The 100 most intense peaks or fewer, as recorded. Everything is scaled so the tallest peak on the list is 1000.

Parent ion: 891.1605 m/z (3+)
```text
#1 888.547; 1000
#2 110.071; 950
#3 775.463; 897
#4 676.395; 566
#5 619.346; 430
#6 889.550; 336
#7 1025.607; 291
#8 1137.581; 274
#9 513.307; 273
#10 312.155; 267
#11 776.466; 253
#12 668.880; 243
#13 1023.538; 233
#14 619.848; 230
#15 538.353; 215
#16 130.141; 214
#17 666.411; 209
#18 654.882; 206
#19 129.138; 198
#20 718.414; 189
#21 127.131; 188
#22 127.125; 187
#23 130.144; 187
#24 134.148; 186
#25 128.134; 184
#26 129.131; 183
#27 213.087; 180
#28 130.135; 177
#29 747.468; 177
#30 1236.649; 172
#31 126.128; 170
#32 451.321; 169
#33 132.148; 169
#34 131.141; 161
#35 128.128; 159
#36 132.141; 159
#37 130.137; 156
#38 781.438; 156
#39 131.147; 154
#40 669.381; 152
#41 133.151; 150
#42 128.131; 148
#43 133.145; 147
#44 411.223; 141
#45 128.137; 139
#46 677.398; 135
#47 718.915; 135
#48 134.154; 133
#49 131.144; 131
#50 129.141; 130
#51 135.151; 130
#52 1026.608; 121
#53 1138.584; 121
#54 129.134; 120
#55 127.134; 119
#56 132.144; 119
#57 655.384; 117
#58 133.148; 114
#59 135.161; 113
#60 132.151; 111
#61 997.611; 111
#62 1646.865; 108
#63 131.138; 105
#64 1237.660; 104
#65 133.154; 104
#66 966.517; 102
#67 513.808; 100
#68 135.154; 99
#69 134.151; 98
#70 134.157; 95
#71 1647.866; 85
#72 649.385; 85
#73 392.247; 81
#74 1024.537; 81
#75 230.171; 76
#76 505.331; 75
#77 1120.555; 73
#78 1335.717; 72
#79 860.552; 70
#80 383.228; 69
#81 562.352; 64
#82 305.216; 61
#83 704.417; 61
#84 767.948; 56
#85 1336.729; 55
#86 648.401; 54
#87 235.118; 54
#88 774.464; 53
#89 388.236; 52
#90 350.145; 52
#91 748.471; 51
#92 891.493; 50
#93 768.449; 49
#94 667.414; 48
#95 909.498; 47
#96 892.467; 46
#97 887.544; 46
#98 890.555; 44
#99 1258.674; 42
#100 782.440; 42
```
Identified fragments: 451.321 (y1+), 538.353 (y2+), 666.411 (y3+), 781.438 (y4+), 909.498 (y5+), 966.517 (y6+), 1023.538 (y7+), 1137.581 (y8+), 1236.649 (y9+), 1335.717 (y10+), 1646.865 (y13+), 392.247 (b1+), 505.331 (b2+), 562.352 (b3+), 676.395 (b4+), 775.463 (b5+), 888.547 (b6+), 1025.607 (b7+), 513.307 (b7++), 619.346 (b9++), 668.880 (b10++), 718.414 (b11++), 767.948 (b12++), 648.401 (y3-H2O+), 649.385 (y3-NH3+), 1120.555 (y8-NH3+), 747.468 (a5+), 860.552 (a6+), 997.611 (a7+), 213.087 (int(PD)), 235.118 (int(HP)), 312.155 (int(PDV)), 350.145 (int(HPD)), 411.223 (int(PDVV)), 110.071 (immonium H), 305.216 (whole tag), 126.128 (reporter), 127.125 (reporter), 127.131 (reporter), 127.134 (reporter), 128.128 (reporter), 128.131 (reporter), 128.134 (reporter), 128.137 (reporter), 129.131 (reporter), 129.134 (reporter), 129.138 (reporter), 129.141 (reporter), 130.135 (reporter), 130.137 (reporter), 130.141 (reporter), 130.144 (reporter), 131.138 (reporter), 131.141 (reporter), 131.144 (reporter), 131.147 (reporter), 132.141 (reporter), 132.144 (reporter), 132.148 (reporter), 132.151 (reporter), 133.145 (reporter), 133.148 (reporter), 133.151 (reporter), 133.154 (reporter), 134.148 (reporter), 134.151 (reporter), 134.154 (reporter), 134.157 (reporter), 135.151 (reporter), 135.154 (reporter), 135.161 (reporter), 513.808 (b7++ M+1), 619.848 (b9++ M+1), 667.414 (y3+ M+1), 669.381 (b10++ M+1), 677.398 (b4+ M+1), 718.915 (b11++ M+1), 748.471 (a5+ M+1), 768.449 (b12++ M+1), 776.466 (b5+ M+1), 782.440 (y4+ M+1), 889.550 (b6+ M+1), 890.555 (b6+ M+2), 1024.537 (y7+ M+1), 1026.608 (b7+ M+1), 1138.584 (y8+ M+1), 1237.660 (y9+ M+1), 1336.729 (y10+ M+1), 1647.866 (y13+ M+1)
Match: (tmtpro)-SLGNVIHPDVVVNGGQDQSK(tmtpro)
ID confidence: almost certain
Next best: none close
Mods: a TMTpro tag on the N-terminus and a TMTpro tag on K20
Formula: C103[13C]14H193N29[15N]4O37
Cleavages seen: 18 of 19
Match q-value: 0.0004
Organism: Homo sapiens
Observed mass: 2670.460 Da
Order not shown by the fragments: P8-D9

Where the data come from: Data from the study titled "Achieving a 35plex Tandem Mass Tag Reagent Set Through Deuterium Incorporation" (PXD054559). The sample was obtained from Homo sapiens. The protease here was trypsin. Peptide fragmentation: HCD.